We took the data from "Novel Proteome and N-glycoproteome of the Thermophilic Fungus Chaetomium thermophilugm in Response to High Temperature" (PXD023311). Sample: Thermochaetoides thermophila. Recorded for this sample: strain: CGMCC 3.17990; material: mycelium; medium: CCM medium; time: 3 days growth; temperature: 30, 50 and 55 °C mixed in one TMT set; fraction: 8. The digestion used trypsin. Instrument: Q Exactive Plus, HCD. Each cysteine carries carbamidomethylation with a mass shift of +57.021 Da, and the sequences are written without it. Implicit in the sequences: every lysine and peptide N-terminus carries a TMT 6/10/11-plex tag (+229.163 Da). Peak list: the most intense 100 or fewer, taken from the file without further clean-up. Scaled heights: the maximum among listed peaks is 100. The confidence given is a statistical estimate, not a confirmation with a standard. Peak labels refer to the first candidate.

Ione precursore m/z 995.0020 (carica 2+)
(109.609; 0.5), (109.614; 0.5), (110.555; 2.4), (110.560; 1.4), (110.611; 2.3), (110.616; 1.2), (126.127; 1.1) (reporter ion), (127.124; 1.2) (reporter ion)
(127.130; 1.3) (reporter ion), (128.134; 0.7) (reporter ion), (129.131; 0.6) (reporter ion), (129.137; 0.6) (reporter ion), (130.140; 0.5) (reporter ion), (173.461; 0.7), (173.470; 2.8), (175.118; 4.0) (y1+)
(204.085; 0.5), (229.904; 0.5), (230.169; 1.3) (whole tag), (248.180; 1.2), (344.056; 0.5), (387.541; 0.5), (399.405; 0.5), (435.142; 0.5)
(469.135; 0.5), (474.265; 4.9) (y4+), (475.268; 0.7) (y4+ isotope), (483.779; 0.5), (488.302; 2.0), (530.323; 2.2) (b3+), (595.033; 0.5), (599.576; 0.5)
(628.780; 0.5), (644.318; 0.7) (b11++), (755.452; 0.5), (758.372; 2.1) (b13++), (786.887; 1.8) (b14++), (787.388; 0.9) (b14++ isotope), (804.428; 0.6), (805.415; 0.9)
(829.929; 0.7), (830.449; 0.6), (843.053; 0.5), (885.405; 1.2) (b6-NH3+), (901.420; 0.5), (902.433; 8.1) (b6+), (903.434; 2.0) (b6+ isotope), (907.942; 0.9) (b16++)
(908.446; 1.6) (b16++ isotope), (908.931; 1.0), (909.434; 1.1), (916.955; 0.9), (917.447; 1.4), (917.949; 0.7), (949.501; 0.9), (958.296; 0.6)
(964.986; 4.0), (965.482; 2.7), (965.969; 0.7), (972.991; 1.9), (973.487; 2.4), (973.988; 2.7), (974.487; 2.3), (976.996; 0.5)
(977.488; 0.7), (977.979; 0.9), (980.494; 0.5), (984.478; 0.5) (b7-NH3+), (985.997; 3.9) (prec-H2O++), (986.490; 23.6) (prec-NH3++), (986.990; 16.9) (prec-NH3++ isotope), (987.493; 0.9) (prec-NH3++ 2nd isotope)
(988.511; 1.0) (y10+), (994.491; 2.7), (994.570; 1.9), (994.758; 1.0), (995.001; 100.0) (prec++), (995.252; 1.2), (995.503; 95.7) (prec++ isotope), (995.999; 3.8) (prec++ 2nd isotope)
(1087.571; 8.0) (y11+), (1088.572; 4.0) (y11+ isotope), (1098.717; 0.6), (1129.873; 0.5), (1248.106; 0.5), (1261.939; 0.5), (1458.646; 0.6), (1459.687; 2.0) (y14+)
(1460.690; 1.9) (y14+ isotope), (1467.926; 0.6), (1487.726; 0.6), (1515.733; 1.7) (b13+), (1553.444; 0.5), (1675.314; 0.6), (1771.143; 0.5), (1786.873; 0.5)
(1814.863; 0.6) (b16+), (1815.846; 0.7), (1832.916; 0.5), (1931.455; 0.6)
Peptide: GSRPCDVGGATVEGLER [99%]
Elemental formula: C78[13C]4H138N25[15N]O29S
Theoretical neutral mass: 1987.9948 Da
Precursor error: -2.7 ppm
Explained intensity: 82%
Cleavages seen: 7 of 16
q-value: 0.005
Source protein: ADP-ribosylhydrolase ARH3 (CTHT_0064750, G0SG22)
Organism: Chaetomium thermophilum
Precursor neutral mass: 1987.989 Da
Residues the ladder does not order: G1-R3, P4-D6, G8-T11, V12-E13, L15-E16